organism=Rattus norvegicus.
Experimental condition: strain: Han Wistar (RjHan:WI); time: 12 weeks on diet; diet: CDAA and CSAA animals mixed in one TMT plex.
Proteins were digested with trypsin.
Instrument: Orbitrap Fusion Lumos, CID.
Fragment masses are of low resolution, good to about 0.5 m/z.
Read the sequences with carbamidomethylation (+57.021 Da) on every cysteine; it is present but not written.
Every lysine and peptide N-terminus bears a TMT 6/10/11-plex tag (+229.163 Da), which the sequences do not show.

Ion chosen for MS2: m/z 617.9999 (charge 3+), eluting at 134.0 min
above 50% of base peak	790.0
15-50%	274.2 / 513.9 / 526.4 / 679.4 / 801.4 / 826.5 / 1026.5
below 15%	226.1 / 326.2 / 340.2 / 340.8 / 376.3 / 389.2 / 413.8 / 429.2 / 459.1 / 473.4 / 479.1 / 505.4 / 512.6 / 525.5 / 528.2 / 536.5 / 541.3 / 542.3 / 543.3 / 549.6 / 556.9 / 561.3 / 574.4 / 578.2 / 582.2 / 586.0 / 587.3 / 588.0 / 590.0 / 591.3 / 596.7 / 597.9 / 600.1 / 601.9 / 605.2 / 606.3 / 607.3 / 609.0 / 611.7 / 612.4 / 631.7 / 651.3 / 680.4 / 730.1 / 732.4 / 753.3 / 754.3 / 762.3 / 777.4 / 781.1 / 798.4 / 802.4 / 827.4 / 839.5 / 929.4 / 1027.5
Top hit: QAIHFPQPLSDDVR
Est. probability: 99%
Modified residues: only the fixed ones; Elemental formula: C80[13C]4H131N22[15N]O24; Mass error: -3.4 ppm; Matched intensity: 71%; Bond coverage: 7 of 13; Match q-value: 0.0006; From protein: Glucokinase regulatory protein (Gckr, Q07071); Residues: 540-553; Taxon: Rattus norvegicus; Termini: one end was not made by the enzyme
Peaks accounted for: {"y2": 274.2, "y5": 591.3, "y7": 801.4, "y9": 1026.5, "y9²⁺": 513.9, "y10²⁺": 587.3, "b3": 542.3, "b4": 679.4, "b4²⁺": 340.2, "b5": 826.5, "b5²⁺": 413.8, "b7²⁺": 526.4, "b11²⁺": 732.4, "b12²⁺": 790.0, "b3 isotope": 543.3, "b4 isotope": 680.4, "y7 isotope": 802.4, "b5 isotope": 827.4, "y9 isotope": 1027.5}